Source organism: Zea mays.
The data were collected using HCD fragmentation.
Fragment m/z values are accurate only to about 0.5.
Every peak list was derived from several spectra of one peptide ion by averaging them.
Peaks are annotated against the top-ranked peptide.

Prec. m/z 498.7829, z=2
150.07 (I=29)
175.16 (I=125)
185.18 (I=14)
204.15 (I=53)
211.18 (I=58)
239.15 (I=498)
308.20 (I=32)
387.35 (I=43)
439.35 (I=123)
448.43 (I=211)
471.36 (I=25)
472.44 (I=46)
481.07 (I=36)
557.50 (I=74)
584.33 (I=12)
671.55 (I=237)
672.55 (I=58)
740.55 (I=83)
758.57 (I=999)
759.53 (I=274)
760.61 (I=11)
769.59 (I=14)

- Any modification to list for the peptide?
  No, none.

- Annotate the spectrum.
  758.57 [y7], 239.15 [b2], 759.53 [y7 13C], 671.55 [y6], 448.43 [y8(2+)], 175.16 [y1], 439.35 [y8-H2O(2+)], 740.55 [y7-H2O], 557.50 [y5], 672.55 [y6 13C], 211.18 [a2], 387.35 [y3], 308.20 [b3-H2O]

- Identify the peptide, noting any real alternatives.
  THSNAVVLR
Certainty: very strong

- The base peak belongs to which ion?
  The peak at m/z 758.57 comes from y7, that is, the last 7 residues (SNAVVLR), charge 1+.

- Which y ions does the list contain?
  y1, y3, y5, y6, y7 and y8.